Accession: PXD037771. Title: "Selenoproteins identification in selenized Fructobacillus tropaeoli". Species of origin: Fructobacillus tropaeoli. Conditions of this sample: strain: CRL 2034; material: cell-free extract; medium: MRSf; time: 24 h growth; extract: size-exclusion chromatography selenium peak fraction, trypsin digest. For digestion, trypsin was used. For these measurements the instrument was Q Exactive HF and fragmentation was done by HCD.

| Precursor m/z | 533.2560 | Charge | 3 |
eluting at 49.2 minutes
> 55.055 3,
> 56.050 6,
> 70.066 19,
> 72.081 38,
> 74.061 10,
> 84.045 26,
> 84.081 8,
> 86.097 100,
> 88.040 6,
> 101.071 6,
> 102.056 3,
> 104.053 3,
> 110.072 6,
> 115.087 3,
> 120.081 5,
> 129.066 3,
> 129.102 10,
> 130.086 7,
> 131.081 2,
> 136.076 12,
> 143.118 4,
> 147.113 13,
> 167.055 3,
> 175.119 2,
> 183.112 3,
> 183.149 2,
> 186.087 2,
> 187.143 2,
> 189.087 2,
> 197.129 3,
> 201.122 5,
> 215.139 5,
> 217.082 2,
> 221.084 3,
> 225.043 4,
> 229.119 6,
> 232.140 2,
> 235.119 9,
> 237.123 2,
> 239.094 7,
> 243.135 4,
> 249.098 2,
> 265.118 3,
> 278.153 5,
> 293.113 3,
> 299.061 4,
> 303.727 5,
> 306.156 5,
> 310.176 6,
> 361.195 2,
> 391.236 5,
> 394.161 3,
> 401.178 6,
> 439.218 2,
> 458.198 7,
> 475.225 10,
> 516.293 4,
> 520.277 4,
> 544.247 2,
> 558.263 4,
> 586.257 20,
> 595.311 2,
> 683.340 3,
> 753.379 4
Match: REDGQLDTYELMK, 0.99
Chemical formula: C67H108N18O25S | Precursor error: +0.5 ppm | Taxon: Fructobacillus tropaeoli | Measured neutral mass: 1596.746 Da | Residues whose order the peaks leave open: R1-D3, L6-T8
What each peak is:
- imm L/I, 86.10
- imm E-H2O, 84.05
- b5, 586.26
- y1, 147.11
- imm Y, 136.08
- y1 2+, 74.06
- y1-H2O, 129.10
- imm K-NH3, 84.08
- b4, 458.20
- y1-NH3, 130.09
- imm D, 88.04
- imm Q, 101.07
- int(LD), 229.12
- b3, 401.18
- y2, 278.15
- y3, 391.24
- int(LD-CO), 201.12
- int(EL-CO), 215.14
- int(EL), 243.14
- a5, 558.26
- y4, 520.28
- imm E, 102.06
- y5, 683.34
- int(YE), 293.11
- imm M, 104.05
- int(TY), 265.12
- int(TYE), 394.16
- int(TY-CO), 237.12
- int(GQ), 186.09
- int(DT-CO), 189.09
- int(DT), 217.08